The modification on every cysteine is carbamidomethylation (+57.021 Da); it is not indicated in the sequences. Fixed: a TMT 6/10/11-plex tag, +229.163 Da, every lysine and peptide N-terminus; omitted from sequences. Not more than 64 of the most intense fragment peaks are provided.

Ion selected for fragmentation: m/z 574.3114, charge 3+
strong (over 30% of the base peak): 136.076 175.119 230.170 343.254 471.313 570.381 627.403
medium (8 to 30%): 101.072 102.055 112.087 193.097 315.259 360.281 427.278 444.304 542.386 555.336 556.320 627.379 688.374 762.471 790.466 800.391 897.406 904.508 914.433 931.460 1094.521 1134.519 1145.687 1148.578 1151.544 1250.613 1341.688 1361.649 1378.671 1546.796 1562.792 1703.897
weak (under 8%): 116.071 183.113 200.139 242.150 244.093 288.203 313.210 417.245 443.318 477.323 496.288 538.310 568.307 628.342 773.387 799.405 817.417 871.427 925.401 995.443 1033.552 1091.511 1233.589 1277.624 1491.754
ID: LQVGYNEDEIRR
Estimated confidence: high
Other contenders: n/a
Monoisotopic mass: 1719.9107 Da | Precursor error: +1.0 ppm | Intensity explained: 82% | Bonds covered: 10 of 11 | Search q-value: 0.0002 | From protein: Global transcriptional regulator Spx (spx, P60378) | Observed mass: 1719.912 Da
Peak labels:
101.072 → imm Q
102.055 → imm E
112.087 → imm R-17
136.076 → imm Y
175.119 → y1
230.170 → whole tag
244.093 → internal NE
313.210 → y2-18
315.259 → a1
343.254 → b1
427.278 → y3-17
443.318 → a2
444.304 → y3
471.313 → b2
542.386 → a3
555.336 → y4-18
556.320 → y4-17
568.307 → precursor-18^3
570.381 → b3
627.403 → b4
688.374 → y5
762.471 → a5
790.466 → b5
799.405 → y6-18
800.391 → y6-17
817.417 → y6
904.508 → b6
914.433 → y7-17
931.460 → y7
1033.552 → b7
1094.521 → y8
1134.519 → y9-17
1148.578 → b8
1151.544 → y9
1233.589 → y10-17
1250.613 → y10
1277.624 → b9
1361.649 → y11-17
1378.671 → y11
1546.796 → b11

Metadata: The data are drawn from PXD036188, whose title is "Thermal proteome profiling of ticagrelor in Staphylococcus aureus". The sample under study is from Staphylococcus aureus. Recorded for this sample: tmt mix: ticagrelor doses and temperatures (2D thermal proteome profiling). Digested with trypsin. These spectra were measured on Q Exactive.